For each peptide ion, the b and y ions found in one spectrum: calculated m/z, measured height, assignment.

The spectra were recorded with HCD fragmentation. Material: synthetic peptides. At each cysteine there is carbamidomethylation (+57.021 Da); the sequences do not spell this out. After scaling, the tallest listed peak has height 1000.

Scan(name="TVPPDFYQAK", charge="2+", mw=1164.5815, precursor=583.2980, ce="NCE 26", msms=[
    (965.473,106,"y8"),
    (868.420,46,"y7"),
    (771.367,9,"y6"),
    (656.340,6,"y5"),
    (509.272,2,"y4"),
    (483.240,1000,"y8²⁺"),
    (434.714,33,"y7²⁺"),
    (298.176,2,"b3"),
    (218.150,3,"y2"),
    (201.123,36,"b2"),
    (147.113,8,"y1")
])

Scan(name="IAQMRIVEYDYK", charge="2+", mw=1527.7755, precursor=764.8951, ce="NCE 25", msms=[
    (1382.677,197,"b11"),
    (1219.614,1000,"b10"),
    (1216.603,44,"y9"),
    (1104.587,86,"b9"),
    (941.524,240,"b8"),
    (812.481,97,"b7"),
    (717.309,53,"y5"),
    (708.353,46,"y11²⁺"),
    (610.311,47,"b10²⁺"),
    (600.329,39,"b5"),
    (588.266,191,"y4"),
    (425.203,67,"y3"),
    (310.176,922,"y2"),
    (147.113,199,"y1")
])

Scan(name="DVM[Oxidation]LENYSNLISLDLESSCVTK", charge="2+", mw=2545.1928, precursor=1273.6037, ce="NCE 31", msms=[
    (1665.836,322,"y15"),
    (1578.804,76,"y14"),
    (1351.677,439,"y12"),
    (1238.593,1000,"y11"),
    (1195.530,120,"b10"),
    (1151.561,136,"y10"),
    (1038.477,524,"y9"),
    (923.450,307,"y8"),
    (881.371,213,"b7"),
    (810.366,271,"y7"),
    (681.324,298,"y6"),
    (604.265,131,"b5"),
    (594.292,230,"y5"),
    (507.260,114,"y4"),
    (475.222,95,"b4"),
    (362.138,966,"b3")
])

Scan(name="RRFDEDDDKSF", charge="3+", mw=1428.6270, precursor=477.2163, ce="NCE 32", msms=[
    (1049.428,14,"b8"),
    (934.401,9,"b7"),
    (855.337,7,"y7"),
    (819.374,11,"b6"),
    (726.294,6,"y6"),
    (632.781,41,"b10²⁺"),
    (611.267,14,"y5"),
    (589.265,395,"b9²⁺"),
    (575.305,39,"b4"),
    (525.218,1000,"b8²⁺"),
    (496.240,16,"y4"),
    (467.704,544,"b7²⁺"),
    (460.278,6,"b3"),
    (410.191,346,"b6²⁺"),
    (381.213,12,"y3"),
    (352.677,44,"b5²⁺"),
    (313.210,16,"b2"),
    (288.156,403,"b4²⁺"),
    (253.118,260,"y2"),
    (230.643,6,"b3²⁺"),
    (166.086,361,"y1"),
    (157.108,13,"b2²⁺")
])

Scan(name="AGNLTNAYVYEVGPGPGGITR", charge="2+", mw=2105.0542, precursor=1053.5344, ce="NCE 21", msms=[
    (1830.902,16,"b19"),
    (1750.876,55,"y17"),
    (1649.828,98,"y16"),
    (1535.785,86,"y15"),
    (1506.722,21,"b15"),
    (1464.748,235,"y14"),
    (1449.701,10,"b14"),
    (1352.648,137,"b13"),
    (1301.685,258,"y13"),
    (1295.627,311,"b12"),
    (1202.616,475,"y12"),
    (1196.558,129,"b11"),
    (1067.516,98,"b10"),
    (1039.553,242,"y11"),
    (989.505,16,"y19²⁺"),
    (910.510,232,"y10"),
    (904.452,212,"b9"),
    (811.442,1000,"y9"),
    (805.384,125,"b8"),
    (754.421,423,"y8"),
    (657.368,24,"y7"),
    (642.321,150,"b7"),
    (600.346,71,"y6"),
    (571.283,57,"b6"),
    (457.241,53,"b5"),
    (446.272,28,"y4"),
    (356.193,53,"b4"),
    (276.167,64,"y2"),
    (243.109,46,"b3"),
    (175.119,31,"y1")
])

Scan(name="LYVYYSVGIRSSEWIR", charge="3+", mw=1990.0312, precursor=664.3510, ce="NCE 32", msms=[
    (1214.657,24,"b10"),
    (939.481,184,"y15²⁺"),
    (857.949,1000,"y14²⁺"),
    (808.415,722,"y13²⁺"),
    (777.389,36,"y6"),
    (726.883,368,"y12²⁺"),
    (690.357,19,"y5"),
    (645.352,152,"y11²⁺"),
    (607.832,73,"b10²⁺"),
    (601.836,31,"y10²⁺"),
    (552.301,32,"y9²⁺"),
    (474.282,64,"y3"),
    (467.249,11,"y7²⁺"),
    (376.223,56,"b3"),
    (288.203,13,"y2"),
    (277.155,382,"b2"),
    (175.119,153,"y1")
])